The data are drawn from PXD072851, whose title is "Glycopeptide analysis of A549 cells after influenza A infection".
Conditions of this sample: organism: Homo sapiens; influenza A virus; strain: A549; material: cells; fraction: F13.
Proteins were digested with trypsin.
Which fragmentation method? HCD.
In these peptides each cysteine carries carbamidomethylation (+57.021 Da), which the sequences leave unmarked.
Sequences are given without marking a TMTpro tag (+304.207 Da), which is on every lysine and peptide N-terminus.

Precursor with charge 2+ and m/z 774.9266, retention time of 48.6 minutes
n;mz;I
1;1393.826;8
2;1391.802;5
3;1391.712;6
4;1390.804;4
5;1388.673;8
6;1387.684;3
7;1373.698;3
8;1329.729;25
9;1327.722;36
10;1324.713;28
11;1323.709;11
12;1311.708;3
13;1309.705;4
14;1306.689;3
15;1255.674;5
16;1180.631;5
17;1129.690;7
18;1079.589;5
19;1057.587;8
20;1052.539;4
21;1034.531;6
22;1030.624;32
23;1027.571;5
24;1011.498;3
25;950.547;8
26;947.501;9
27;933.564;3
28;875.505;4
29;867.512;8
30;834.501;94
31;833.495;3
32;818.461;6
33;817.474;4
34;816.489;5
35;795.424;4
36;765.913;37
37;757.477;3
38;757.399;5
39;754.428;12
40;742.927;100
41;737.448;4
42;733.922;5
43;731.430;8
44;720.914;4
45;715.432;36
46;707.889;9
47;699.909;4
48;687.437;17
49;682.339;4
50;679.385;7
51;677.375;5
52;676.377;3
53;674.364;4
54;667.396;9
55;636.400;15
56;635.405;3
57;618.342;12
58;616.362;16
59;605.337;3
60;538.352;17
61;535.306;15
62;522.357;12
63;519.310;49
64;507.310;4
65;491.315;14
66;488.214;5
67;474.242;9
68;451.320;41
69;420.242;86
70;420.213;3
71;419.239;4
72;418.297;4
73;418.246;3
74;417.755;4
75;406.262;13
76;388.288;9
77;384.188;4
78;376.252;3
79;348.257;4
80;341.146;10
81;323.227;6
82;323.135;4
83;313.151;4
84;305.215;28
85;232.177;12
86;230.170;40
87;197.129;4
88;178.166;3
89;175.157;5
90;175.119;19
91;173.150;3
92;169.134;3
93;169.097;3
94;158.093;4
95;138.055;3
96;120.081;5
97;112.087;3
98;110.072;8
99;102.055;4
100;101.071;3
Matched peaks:
mz,ion
451.320,y1 +K
538.352,y2 +S
667.396,y3 +E
754.428,y4 +S
867.512,y5 +L
406.262,b1 +T
535.306,b2 +E
682.339,b3 +M[+15.9949]
795.424,b4 +L
1011.498,b6 +SE
950.547,y6-CH4SO
1079.589,y7-CH4SO
618.342,b3-CH4SO
731.430,b4-CH4SO
818.461,b5-CH4SO
947.501,b6-CH4SO
1034.531,b7-CH4SO
507.310,a2
742.927,prec-CH4SO++
765.913,prec-H2O++
102.055,imm. E
305.215,whole tag
Putative IDs:
* TEM[+15.9949]LSESK 90%
Formula: C53[13C]14H115N11[15N]4O23S
Monoisotopic mass: 1547.8362 Da
Bond coverage: 7 of 7
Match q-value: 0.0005
Protein's organism: Homo sapiens
Observed mass: 1547.839 Da
Probably co-isolated: DVPVPTNAK (2+, m/z 774.97): b2 519.310, y2 522.357, b3 616.362, y3 636.400, b4 715.432, y4 737.448, y5 834.501, y6 933.564, b7 1027.571, y7 1030.624, y8 1129.690